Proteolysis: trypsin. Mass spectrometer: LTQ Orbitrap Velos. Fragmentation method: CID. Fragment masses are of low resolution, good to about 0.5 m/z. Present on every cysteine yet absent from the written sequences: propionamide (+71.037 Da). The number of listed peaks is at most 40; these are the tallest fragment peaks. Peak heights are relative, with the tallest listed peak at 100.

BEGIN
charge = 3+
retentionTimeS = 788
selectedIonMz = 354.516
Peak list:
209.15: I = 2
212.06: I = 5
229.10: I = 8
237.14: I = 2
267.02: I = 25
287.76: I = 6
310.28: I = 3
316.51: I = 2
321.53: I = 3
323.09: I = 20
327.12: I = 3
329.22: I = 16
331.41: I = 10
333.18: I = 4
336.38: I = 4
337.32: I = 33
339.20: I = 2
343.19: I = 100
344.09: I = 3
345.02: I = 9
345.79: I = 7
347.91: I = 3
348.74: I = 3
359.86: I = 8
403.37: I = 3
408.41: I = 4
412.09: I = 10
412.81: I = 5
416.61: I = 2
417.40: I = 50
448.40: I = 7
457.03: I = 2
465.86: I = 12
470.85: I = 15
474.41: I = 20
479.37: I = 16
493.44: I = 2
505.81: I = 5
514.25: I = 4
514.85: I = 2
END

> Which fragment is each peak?
331.41: y6^2+
359.86: y7^2+ +G
417.40: y8^2+ +D
474.41: y9^2+ +N
229.10: b2 +NN

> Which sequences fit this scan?
NNDGSGTLKR
Est. probability: 99%

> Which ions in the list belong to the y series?
y6, y7, y8 and y9.

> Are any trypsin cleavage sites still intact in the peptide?
The count is 1, after K9.